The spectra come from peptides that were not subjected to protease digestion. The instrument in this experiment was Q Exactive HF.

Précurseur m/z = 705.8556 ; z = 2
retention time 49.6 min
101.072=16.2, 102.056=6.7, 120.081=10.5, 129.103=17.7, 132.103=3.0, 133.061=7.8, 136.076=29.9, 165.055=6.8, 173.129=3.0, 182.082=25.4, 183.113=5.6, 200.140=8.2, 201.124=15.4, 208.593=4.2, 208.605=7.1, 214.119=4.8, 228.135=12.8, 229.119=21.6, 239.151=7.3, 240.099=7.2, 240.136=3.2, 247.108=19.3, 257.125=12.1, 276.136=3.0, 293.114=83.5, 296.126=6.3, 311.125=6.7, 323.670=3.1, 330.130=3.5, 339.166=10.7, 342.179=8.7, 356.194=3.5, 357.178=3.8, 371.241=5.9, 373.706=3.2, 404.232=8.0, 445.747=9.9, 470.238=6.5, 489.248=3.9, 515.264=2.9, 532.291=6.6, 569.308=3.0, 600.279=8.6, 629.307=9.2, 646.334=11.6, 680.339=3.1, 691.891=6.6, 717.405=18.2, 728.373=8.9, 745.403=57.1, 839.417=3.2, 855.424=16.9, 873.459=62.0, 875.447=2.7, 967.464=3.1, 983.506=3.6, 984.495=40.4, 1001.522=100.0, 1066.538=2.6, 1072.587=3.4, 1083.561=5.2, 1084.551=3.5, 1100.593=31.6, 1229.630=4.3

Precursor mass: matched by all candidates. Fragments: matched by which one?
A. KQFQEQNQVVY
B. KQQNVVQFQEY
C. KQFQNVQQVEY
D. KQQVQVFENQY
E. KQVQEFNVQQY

Candidate C.

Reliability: 0.99
Annotation: 1001.522 b8 | 293.114 y2-H2O | 873.459 b7 | 745.403 b6 | 984.495 b8-NH3 | 1100.593 b9 | 136.076 imm. Y | 182.082 y1 | 229.119 internal-VE | 717.405 a6 | 101.072 imm. Q | 201.124 internal-VE-CO | 228.135 internal-VQ | 257.125 internal-QQ | 646.334 b5 | 339.166 internal-QVE-H2O | 120.081 imm. F | 629.307 b5-NH3 | 728.373 b6-NH3 | 342.179 internal-QNV | 200.140 internal-VQ-CO | 404.232 b3 | 239.151 b2-H2O | 102.056 imm. E | 311.125 y2 | 532.291 b4 | 470.238 internal-QNVQ | 1083.561 b9-NH3 | 214.119 internal-NV | 1229.630 b10 | 489.248 internal-FQNV | 357.178 internal-QVE | 983.506 b8-H2O | 356.194 internal-VQQ | 240.136 b2-NH3 | 323.670 b5^2 | 276.136 internal-QF | 515.264 b4-NH3